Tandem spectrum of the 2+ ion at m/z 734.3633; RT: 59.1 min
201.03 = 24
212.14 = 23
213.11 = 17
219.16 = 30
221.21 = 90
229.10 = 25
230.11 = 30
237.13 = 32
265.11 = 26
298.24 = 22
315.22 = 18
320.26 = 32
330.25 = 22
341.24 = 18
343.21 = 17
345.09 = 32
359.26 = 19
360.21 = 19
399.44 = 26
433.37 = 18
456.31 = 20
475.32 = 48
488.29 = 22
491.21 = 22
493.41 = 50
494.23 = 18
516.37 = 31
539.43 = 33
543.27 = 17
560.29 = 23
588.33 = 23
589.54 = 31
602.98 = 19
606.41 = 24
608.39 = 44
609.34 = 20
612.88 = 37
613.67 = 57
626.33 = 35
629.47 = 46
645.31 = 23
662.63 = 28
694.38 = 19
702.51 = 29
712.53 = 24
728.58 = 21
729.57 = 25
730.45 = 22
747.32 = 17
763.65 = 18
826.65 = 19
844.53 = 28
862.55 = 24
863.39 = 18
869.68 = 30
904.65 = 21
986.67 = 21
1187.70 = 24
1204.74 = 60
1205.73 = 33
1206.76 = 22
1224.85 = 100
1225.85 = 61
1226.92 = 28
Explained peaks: y2 +LS at 219.16, y3 +T at 320.26, y7 at 694.38, y9 +PA at 862.55, b2 +YT at 265.11, b4 +ID at 493.41, b5 +L at 606.41, y8-H2O at 747.32, y9-H2O at 844.53, b4-H2O at 475.32, b5-H2O at 588.33, b9-H2O at 986.67, a2 at 237.13, b4 13C at 494.23
Peptide candidates:
1. YTIDLPATEGSTLS (0.55)
Observed mass: 1466.712 Da

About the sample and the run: The sample derives from Arabidopsis thaliana. Conditions of this sample: genotype: DCS4 overexpression (Flag tag); treatment: immunoprecipitation bait DCS4 (Flag tag). Enzyme used for proteolysis: trypsin. Fragmentation by HCD; spectra measured on Orbitrap Fusion. The fragment scans are low resolution (about ±0.5 m/z).